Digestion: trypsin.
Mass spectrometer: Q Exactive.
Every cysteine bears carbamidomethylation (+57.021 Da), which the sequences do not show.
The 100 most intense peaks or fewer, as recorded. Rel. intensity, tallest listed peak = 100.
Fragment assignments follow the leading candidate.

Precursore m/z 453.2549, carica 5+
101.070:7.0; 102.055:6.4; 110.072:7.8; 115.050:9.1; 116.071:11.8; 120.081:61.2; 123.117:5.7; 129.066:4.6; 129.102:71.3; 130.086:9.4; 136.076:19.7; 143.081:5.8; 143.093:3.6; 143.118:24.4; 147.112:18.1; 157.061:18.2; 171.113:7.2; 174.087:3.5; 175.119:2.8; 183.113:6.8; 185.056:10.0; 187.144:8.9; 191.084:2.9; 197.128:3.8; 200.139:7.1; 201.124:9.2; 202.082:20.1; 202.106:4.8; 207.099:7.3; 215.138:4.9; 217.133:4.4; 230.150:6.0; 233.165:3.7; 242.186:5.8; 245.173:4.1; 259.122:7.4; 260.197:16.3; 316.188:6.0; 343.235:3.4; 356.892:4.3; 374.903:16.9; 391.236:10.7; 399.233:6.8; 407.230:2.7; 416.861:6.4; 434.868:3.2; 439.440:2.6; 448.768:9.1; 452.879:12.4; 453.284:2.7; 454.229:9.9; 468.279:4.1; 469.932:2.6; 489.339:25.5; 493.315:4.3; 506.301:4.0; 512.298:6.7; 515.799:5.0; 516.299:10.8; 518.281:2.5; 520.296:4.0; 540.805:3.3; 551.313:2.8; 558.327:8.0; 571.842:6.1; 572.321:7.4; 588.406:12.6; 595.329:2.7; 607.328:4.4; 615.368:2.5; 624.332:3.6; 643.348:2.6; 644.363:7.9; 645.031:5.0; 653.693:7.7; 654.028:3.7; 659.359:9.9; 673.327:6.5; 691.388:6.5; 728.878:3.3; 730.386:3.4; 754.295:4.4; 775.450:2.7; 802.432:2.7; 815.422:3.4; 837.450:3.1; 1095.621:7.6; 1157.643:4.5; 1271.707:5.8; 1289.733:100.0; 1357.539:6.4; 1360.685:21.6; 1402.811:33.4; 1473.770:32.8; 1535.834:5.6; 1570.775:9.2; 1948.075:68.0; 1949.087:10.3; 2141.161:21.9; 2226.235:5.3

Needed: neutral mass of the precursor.
The calculation (m/z − 1.00728) × 5 returns 2261.238 Da.

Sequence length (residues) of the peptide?
It has 18 residues.

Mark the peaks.
147.11 y1 +K; 260.20 y2 +L; 489.34 y4 +TK; 245.17 y4++; 588.41 y5 +V; 571.84 y9++; 1289.73 y10 +F; 1402.81 y11 +L; 468.28 y11+++; 775.45 y12++ +F; 1948.08 y15 +NRQ; 202.08 b2 +SN; 129.10 y1-H2O; 130.09 y1-NH3; 242.19 y2-H2O; 1271.71 y10-H2O; 185.06 b2-NH3; 174.09 a2; 343.24 internal-TKL; 101.07 immonium Q; 120.08 immonium F; 1949.09 y15 iso1

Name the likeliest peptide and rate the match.
- SNLNRQFLFRPWDVTKLK 99%

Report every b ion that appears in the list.
b2.

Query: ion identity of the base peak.
The identity of the m/z 1289.733 peak is y10: the last 10 residues (FRPWDVTKLK), charge 1+.

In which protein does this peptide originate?
Ubiquitin-like modifier-activating enzyme 1 (Uba1, Q02053), residues 511 to 528.

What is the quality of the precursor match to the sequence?
Expected m/z 453.2559; deviation -2.3 ppm.